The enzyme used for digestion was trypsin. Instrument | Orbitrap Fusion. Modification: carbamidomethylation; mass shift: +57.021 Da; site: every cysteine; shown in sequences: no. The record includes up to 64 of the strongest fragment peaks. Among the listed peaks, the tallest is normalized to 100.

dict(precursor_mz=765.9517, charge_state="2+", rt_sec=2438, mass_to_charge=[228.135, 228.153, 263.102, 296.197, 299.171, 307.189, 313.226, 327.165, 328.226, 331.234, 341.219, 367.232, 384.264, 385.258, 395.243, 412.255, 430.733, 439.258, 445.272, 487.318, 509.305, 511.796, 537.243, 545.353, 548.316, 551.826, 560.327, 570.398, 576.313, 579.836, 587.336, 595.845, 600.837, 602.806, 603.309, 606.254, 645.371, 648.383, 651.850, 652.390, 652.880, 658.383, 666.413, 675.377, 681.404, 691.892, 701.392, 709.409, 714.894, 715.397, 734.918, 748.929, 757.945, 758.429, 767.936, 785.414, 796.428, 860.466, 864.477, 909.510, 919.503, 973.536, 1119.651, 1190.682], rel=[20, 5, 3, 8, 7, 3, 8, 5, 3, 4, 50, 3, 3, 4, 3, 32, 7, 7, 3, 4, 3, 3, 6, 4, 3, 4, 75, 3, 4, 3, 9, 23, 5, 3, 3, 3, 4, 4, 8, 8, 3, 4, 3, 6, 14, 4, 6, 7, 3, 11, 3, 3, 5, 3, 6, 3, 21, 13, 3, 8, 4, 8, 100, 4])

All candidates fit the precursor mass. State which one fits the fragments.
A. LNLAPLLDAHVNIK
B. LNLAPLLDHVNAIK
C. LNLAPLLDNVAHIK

LNLAPLLDHVNAIK, choice B. Match counts for b and y ions: 14 for A, 17 for B and 14 for C.

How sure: 99%
Annotation: 331.234 is y(3), 445.272 is y(4), 681.404 is y(6), 796.428 is y(7), 909.510 is y(8), 511.796 is y(9)²⁺, 1119.651 is y(10), 560.327 is y(10)²⁺, 1190.682 is y(11), 595.845 is y(11)²⁺, 652.390 is y(12)²⁺, 709.409 is y(13)²⁺, 228.135 is b(2), 341.219 is b(3), 412.255 is b(4), 509.305 is b(5), 600.837 is b(11)²⁺, 587.336 is y(11)-NH3²⁺, 313.226 is a(3), 299.171 is internal-NLA, 576.313 is internal-PLLDH, 675.377 is internal-PLLDHV